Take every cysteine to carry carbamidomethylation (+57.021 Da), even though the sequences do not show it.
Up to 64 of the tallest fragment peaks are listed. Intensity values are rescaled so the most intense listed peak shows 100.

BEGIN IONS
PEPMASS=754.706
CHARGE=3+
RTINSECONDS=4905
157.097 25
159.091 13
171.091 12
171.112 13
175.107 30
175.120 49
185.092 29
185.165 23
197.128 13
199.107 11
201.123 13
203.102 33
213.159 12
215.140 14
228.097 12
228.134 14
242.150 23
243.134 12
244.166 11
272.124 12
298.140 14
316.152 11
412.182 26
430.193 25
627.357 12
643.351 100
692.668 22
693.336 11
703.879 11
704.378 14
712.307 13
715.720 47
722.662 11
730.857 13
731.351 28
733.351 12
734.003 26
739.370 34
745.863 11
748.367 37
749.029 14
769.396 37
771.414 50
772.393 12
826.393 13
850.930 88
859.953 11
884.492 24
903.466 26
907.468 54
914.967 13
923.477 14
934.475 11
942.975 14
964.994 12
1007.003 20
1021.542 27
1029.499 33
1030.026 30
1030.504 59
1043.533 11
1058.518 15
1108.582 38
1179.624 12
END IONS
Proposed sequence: TTSSAIYMNLASHIQPGTVNR with an M+1 precursor
Certainty: 0.90
PTMs: none
Share of listed intensity explained: 53%
Protein match: Transcriptional repressor p66-beta (GATAD2B, Q8WXI9)
Position in protein: 311-331
Protein's organism: Homo sapiens
Residues the ladder does not order: N9-L10, P16-N20
Interpreted peaks:
643.351	y6
850.930	y15++
907.468	y16++
771.414	y7
175.120	y1
1108.582	y10
748.367	precursor-H2O+++
769.396	y14++
203.102	b2
1030.026	y19++
175.107	a2
185.092	b2-H2O
1021.542	y9
430.193	b5-H2O
884.492	y8
242.150	internal-IQ
228.134	internal-NL
942.975	y17++
704.378	y13++ M+1
201.123	internal-TV
1179.624	y11
272.124	b3-H2O
745.863	b14++
703.879	y13++
934.475	y17-NH3++

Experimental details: The biological material was derived from Homo sapiens. The study asks how the preservation method of human colon mucosal biopsies affects quantitative proteome results. Biopsies from two healthy participants were snap frozen, stored in RNAlater, or formalin-fixed and paraffin-embedded either immediately or after 30 min at room temperature. Three biopsies per method and participant were analysed by label-free proteomics. Experimental condition: material: colon mucosal biopsy (sigmoid colon); clinical group: healthy; treatment: RNAlater; time: 0 min before stabilization; method: label-free nanoLC-MS/MS, Q Exactive Plus, positive HCD. The digest was prepared with trypsin. The technique used to fragment the peptides was HCD.